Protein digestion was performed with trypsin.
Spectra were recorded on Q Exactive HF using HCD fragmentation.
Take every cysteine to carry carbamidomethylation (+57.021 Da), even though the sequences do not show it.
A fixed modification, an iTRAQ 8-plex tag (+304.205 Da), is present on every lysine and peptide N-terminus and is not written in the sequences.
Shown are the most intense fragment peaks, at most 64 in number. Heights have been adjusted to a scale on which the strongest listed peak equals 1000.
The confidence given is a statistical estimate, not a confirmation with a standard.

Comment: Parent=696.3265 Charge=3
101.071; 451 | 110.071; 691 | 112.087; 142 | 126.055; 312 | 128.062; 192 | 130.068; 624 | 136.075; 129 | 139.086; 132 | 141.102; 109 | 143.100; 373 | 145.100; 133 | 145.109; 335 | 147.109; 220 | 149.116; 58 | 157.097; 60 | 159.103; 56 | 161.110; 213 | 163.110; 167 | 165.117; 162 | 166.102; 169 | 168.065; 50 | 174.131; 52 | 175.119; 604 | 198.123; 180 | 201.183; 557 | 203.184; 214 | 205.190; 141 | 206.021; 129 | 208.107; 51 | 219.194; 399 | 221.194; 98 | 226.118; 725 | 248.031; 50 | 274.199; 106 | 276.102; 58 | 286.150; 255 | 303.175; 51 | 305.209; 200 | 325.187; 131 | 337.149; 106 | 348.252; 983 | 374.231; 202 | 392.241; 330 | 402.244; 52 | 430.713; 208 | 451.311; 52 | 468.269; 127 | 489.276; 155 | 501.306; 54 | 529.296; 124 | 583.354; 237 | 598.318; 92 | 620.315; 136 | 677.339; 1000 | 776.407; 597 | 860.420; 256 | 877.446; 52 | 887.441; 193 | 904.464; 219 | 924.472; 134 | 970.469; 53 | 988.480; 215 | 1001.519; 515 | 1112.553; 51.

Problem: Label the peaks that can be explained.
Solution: 101.07 imm. Q | 110.07 imm. H | 112.09 imm. R-NH3 | 175.12 y1+ | 276.10 internal GMS | 286.15 y2-NH3+ | 303.18 y2+ | 305.21 cleaved tag | 325.19 internal PQV | 392.24 b1+ | 402.24 y3+ | 430.71 b5-H3PO4++ | 489.28 y4+ | 501.31 a2+ | 529.30 b2+ | 598.32 b3-H3PO4+ | 620.32 y5+ | 677.34 y6+ | 776.41 y7+ | 860.42 b5-H3PO4+ | 887.44 y8-NH3+ | 904.46 y8+ | 988.48 b6-H3PO4+ | 1001.52 y9+ | 1112.55 y10-NH3+

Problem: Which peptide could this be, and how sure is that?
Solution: SHS[+79.9663]FDQPQVGMSVQR
P(correct): 98%